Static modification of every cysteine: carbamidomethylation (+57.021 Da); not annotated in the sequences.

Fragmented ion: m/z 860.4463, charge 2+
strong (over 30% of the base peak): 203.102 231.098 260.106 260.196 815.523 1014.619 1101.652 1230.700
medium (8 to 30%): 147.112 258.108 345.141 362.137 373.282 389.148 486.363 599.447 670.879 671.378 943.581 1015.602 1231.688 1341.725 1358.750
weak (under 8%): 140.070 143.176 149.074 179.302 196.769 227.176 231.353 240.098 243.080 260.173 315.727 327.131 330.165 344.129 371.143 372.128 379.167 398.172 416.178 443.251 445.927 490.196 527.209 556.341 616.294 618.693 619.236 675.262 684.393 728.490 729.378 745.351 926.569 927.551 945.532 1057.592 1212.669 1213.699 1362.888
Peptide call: TEMQESAQSEILILK
Confidence: 99%
Mods: none
Elemental formula: C73H126N18O27S
Calculated mass: 1718.8761 Da
Precursor mass error: +1.2 ppm
Bonds covered: 13 of 14
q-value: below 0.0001
Order not shown by the fragments: T1-E2
Matched peaks: y1+ 147.112 | y2+ 260.196 | y3+ 373.282 | y4+ 486.363 | y5+ 599.447 | y6+ 728.490 | y7+ 815.523 | y8+ 943.581 | y9+ 1014.619 | y10+ 1101.652 | y11+ 1230.700 | y12+ 1358.750 | b2+ 231.098 | b3+ 362.137 | b4+ 490.196 | b5+ 619.236 | y12-NH3+ 1341.725 | y12-H2O++ 670.879 | b3-H2O+ 344.129 | a2+ 203.102 | int(IL) 227.176 | int(QE-H2O) 240.098 | int(QE) 258.108 | int(MQ) 260.106 | int(QES-H2O) 327.131 | int(SEI) 330.165 | int(QES) 345.141 | int(EMQ) 389.148 | int(QESA) 416.178 | int(SEIL) 443.251 | y12-H2O++ isotope 671.378

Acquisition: Recorded for this sample: organism: Bdellovibrio bacteriovorus; material: cells; extract: whole cell extract; method: Q Exactive, HCD, 120 min gradient. Proteolysis was carried out with trypsin. Frag. method: HCD.